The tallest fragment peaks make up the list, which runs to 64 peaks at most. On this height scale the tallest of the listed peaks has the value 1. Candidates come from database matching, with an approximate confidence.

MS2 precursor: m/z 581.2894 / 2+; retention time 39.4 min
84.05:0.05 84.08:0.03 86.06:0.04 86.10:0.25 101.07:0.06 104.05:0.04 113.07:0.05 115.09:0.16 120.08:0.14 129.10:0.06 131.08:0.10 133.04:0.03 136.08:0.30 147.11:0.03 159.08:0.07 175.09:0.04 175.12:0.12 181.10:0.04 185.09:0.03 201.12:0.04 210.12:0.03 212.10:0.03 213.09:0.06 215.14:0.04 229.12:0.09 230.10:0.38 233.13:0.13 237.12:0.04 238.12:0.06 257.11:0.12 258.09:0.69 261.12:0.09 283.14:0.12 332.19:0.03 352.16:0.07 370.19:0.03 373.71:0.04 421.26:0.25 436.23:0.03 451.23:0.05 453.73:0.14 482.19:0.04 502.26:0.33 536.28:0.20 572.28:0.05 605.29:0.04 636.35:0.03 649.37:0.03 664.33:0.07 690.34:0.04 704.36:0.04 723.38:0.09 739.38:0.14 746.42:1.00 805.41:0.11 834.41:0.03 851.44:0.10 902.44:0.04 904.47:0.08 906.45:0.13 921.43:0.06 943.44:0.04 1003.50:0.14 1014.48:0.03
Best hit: FYQSSLFNR
How sure: confident, 99%
PTMs: none | Precursor error: +2.4 ppm | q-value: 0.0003 | Organism: Synechocystis sp. | Neutral mass: 1160.564 Da
Annotation: y1 +R at 175.12; y3 +FN at 436.23; y5 +SL at 636.35; y6 +S at 723.38; y7 +Q at 851.44; y7-NH3 at 834.41; a2 at 283.14; prec-H2O²⁺ at 572.28; Imm-Q-NH3 at 84.05; Imm-L/I at 86.10; Imm-Q at 101.07; Imm-F at 120.08; Imm-Y at 136.08

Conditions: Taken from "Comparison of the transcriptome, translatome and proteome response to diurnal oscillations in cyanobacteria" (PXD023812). Organism(s): Synechocystis sp. PCC 6803 substr. GT-I. Recorded for this sample: strain: PCC 6803 substrain GT-I; material: cells; medium: BG-11; setting: turbidostat photobioreactor, artificial day-night light regime, 7% CO2. The protease here was trypsin. The measurements used Q Exactive HF as the mass spectrometer and HCD for fragmentation.